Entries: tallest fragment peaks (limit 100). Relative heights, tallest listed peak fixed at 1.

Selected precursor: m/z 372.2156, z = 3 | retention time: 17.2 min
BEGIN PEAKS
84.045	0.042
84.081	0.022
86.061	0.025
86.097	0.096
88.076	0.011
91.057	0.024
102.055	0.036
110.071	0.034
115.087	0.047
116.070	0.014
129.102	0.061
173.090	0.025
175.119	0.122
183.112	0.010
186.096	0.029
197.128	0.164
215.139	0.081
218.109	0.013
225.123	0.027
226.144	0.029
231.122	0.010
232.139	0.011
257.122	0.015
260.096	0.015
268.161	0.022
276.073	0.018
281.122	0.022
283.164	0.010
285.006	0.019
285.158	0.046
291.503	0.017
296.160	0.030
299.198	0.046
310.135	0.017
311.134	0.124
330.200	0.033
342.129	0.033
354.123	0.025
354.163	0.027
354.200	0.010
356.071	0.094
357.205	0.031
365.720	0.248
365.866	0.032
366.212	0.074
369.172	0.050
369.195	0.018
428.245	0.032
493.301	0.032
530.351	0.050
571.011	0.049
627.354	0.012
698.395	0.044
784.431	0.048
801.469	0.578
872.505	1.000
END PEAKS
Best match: ELAAAERAKR 99%
Formula: C46H83N17O15 | Monoisotopic mass: 1113.6255 Da | Precursor mass error: -0.4 ppm | Matched intensity: 66% | Backbone bonds with an ion: 7 of 9 | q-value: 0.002 | Protein's organism: Homo sapiens | Observed mass: 1113.625 Da
Labelled peaks: {"175.119": "y1", "530.351": "y4", "330.200": "y5^2+", "365.720": "y6^2+", "801.469": "y7", "872.505": "y8", "493.301": "y9^2+", "357.205": "y6-NH3^2+", "428.245": "y8-NH3^2+", "225.123": "b2-H2O", "296.160": "b3-H2O", "102.055": "a1", "215.139": "a2", "366.212": "precursor-H2O^3+", "84.045": "immonium E-H2O", "84.081": "immonium K-NH3", "86.097": "immonium L/I"}

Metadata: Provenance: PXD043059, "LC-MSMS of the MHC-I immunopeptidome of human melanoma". Derived from Homo sapiens. Experimental condition: extract: MHC class I immunoprecipitated peptides. Digestion enzyme: none used. Instrument used: orbitrap.